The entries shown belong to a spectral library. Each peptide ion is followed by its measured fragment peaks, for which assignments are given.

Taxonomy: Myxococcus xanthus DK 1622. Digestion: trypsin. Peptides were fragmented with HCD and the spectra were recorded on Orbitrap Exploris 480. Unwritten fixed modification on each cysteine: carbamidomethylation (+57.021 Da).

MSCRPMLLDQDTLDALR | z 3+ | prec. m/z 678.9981
254.1506 <192> 286.1395 <169>
296.1973 <284> 359.2396 <434> [y3]
362.1752 <801> 394.1996 <464>
424.7004 <339> 438.6986 <319> [b7 2+]
450.2720 <283> 474.2682 <658> [y4]
481.2410 <175> 486.2238 <230>
535.2111 <195> [b4] 552.7581 <185> [b9 2+]
587.3516 <589> [y5] 688.3984 <816> [y6]
742.3936 <229> 742.8825 <202>
758.8586 <203> 763.2972 <405> [b6]
787.3954 <799> 803.4260 <999> [y7]
848.3957 <219> [a7] 871.4511 <343>
876.3879 <915> [b7] 908.9491 <261> [y15 2+]
909.4678 <223> 914.4645 <356> [y8-NH3]
931.4786 <483> [y8] 943.9631 <202> [y16-NH3 2+]
952.4673 <741> [y16 2+] 973.4645 <187>
984.5383 <201> 989.4729 <507> [b8]
997.5290 <473> 998.5290 <748>
1029.4930 <218> [y9-NH3] 1046.5118 <758> [y9]
1104.4928 <422> [b9] 1131.6083 <380>
Probability: 0.99